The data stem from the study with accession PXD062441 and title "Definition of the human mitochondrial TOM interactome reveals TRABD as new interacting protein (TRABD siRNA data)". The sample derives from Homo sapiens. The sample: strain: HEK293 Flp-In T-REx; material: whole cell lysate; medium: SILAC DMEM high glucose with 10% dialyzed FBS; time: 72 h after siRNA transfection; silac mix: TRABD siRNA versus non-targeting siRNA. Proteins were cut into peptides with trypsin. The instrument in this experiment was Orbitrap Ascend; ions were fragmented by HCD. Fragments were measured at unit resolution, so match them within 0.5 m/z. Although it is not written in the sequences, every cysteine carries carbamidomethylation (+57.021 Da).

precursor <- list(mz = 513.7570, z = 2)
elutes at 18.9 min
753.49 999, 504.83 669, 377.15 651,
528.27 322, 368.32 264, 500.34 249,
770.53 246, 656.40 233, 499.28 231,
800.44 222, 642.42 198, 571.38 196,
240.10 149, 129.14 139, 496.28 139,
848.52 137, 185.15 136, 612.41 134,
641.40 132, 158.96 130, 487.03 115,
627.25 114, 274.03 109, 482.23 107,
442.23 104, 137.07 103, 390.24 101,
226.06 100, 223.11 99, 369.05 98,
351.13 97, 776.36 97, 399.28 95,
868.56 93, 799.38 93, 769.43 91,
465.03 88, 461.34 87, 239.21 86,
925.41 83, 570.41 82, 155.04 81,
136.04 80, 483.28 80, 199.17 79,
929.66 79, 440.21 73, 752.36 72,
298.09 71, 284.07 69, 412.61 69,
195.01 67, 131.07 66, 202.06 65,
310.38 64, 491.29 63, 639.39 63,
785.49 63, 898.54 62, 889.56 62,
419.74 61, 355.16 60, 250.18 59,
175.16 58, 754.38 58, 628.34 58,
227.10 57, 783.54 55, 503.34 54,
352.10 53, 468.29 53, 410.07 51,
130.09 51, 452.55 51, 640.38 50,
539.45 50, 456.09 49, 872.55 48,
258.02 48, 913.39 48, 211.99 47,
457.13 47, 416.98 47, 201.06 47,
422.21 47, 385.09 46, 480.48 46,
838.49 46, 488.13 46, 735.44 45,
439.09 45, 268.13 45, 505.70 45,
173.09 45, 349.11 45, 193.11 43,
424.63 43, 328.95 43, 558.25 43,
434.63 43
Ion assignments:
| m/z | ion |
|---|---|
| 185.15 | y1 +R(+10.01) |
| 399.28 | y3 +TL |
| 528.27 | y4 +E |
| 656.40 | y5 +Q |
| 753.49 | y6 +P |
| 377.15 | y6++ |
| 868.56 | y7 +D |
| 925.41 | y8 +G |
| 158.96 | b2 +TG |
| 274.03 | b3 +D |
| 499.28 | b5 +PQ |
| 639.39 | y5-NH3 |
| 735.44 | y6-H2O |
| 482.23 | b5-NH3 |
| 131.07 | a2 |
| 504.83 | precursor-H2O++ |
| 754.38 | y6 M+1 |
Interpretation: TGDPQETLR(+10.01)
ID confidence: 99%
PTMs: a heavy SILAC label on R9
Calculated mass: 1025.5017 Da
Error: -2.2 ppm
Explained intensity: 37%
Bond coverage: 7 of 8
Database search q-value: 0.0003
Source protein: Nuclear mitotic apparatus protein 1 (NUMA1, Q14980)
Species: Homo sapiens
Observed mass: 1025.499 Da